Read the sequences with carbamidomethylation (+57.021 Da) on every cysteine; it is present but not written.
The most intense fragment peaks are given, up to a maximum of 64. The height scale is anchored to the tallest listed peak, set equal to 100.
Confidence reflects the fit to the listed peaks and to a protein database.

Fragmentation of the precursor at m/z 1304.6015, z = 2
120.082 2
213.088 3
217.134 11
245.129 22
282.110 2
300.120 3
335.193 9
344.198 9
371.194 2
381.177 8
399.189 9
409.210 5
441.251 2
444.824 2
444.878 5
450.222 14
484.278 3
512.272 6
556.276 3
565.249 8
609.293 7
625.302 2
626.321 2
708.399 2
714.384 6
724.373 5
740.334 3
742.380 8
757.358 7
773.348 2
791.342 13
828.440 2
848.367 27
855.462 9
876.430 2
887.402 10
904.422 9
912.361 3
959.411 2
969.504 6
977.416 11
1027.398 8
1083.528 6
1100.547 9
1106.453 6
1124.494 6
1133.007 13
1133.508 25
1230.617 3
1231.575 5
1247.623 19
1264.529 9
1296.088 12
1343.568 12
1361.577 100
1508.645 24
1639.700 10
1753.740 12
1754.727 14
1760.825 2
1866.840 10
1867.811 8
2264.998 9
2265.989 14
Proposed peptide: FPVPDSVLNMFPGTEEGPEDDSTK
Match confidence: 0.99
Alternative assignments: none
Mass error: +7.6 ppm; Share of listed intensity explained: 81%; Bond coverage: 17 of 23; Species: Homo sapiens; Residues the ladder does not order: F1-P2, S6-V7, G13-T14, P18-E19, S22-K24
Explained peaks:
120.082 2 imm(F)
213.088 3 int. PD
217.134 11 a2
245.129 22 b2
282.110 2 int. PDS-18
300.120 3 int. PDS
335.193 9 y3
344.198 9 b3
371.194 2 none
381.177 8 none
399.189 9 int. VPDS
409.210 5 int. PVPD
441.251 2 b4
444.824 2 none
444.878 5 none
450.222 14 y4
484.278 3 none
512.272 6 int. PDSVL
556.276 3 b5
565.249 8 y5
609.293 7 none
625.302 2 b6-18
626.321 2 int. PDSVLN
708.399 2 none
714.384 6 a7
724.373 5 b7-18
740.334 3 none
742.380 8 b7
757.358 7 none
773.348 2 none
791.342 13 y7
828.440 2 none
848.367 27 y8
855.462 9 b8
876.430 2 none
887.402 10 none
904.422 9 none
912.361 3 none
959.411 2 y9-18
969.504 6 b9
977.416 11 y9
1027.398 8 none
1083.528 6 b10-17
1100.547 9 b10
1106.453 6 y10
1124.494 6 y21-17^2
1133.007 13 y21^2
1133.508 25 y21^2 iso1
1230.617 3 none
1231.575 5 none
1247.623 19 b11
1264.529 9 y12
1296.088 12 prec-17^2
1343.568 12 y13-18
1361.577 100 y13
1508.645 24 y14
1639.700 10 y15
1753.740 12 y16
1754.727 14 none
1760.825 2 b16
1866.840 10 none
1867.811 8 none
2264.998 9 y21
2265.989 14 y21 iso1

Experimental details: The sample was sourced from Homo sapiens. Digested with trypsin. Fragmentation type: HCD.